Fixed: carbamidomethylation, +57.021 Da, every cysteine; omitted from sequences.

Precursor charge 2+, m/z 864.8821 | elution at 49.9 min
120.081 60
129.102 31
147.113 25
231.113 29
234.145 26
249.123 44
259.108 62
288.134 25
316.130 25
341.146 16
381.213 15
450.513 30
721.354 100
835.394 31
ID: EFGASECINPQDFSK, probable
Modifications: only the fixed ones
Calculated monoisotopic mass: 1727.7461 Da
Error: +2.1 ppm
Cleavages seen: 5 of 14
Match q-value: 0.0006
Neutral mass: 1727.750 Da
Identified fragments:
147.11 y1
234.15 y2
381.21 y3
721.35 y6
835.39 y7
129.10 y1-18
259.11 b2-18
316.13 b3-18
249.12 a2
341.15 int. PQD
120.08 imm F

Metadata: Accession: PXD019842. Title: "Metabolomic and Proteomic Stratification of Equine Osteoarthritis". Sample source (organism): Equus caballus. Sample details: material: synovial fluid; extract: ProteoMiner depleted. Digest: trypsin. MS/MS acquired on Q Exactive.